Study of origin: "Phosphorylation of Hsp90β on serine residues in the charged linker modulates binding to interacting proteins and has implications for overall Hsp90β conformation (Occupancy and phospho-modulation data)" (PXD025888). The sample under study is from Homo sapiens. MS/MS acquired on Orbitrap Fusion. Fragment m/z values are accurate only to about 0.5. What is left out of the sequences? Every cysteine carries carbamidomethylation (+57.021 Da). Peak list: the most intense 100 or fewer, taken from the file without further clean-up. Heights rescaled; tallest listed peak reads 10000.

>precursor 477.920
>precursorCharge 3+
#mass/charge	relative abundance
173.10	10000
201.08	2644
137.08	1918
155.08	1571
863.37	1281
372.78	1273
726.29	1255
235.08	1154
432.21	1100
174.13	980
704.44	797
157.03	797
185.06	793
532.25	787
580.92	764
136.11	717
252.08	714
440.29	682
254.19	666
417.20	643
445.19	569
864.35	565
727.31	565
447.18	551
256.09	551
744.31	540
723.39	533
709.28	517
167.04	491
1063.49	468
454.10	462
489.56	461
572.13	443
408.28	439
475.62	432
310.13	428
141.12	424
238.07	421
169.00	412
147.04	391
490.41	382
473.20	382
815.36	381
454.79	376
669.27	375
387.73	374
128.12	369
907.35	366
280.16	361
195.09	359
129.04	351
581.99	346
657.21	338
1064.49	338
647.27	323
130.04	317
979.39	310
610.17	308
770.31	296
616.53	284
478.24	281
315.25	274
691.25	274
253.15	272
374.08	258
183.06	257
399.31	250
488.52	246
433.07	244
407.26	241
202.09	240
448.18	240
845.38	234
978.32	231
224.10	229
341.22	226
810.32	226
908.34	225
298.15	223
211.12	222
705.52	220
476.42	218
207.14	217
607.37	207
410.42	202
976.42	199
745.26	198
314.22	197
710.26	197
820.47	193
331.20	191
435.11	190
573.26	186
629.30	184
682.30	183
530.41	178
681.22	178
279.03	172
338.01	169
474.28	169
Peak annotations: 155.08 is y1, 254.19 is y2, 417.20 is y3, 669.27 is y5, 726.29 is y6, 863.37 is y7, 432.21 is y7 2+, 976.42 is y8, 1063.49 is y9, 201.08 is b2, 137.08 is y1-H2O, 183.06 is b2-H2O, 173.10 is a2, 136.11 is imm(Y), 727.31 is y6 isotope, 864.35 is y7 isotope, 1064.49 is y9 isotope
Potential peptides:
1) SLAPSIHGHDYVK(+8): 0.99
PTMs: a heavy SILAC label on K13
Formula: C58[13C]6H98N16[15N]2O19
Matched intensity: 44%
Protein match: DNA replication licensing factor MCM3 (MCM3, P25205)
Location: 302-314
Taxon: Homo sapiens
Precursor neutral mass: 1430.738 Da
Order not fixed by the main ion series: S1-L2, A3-P4, H9-D10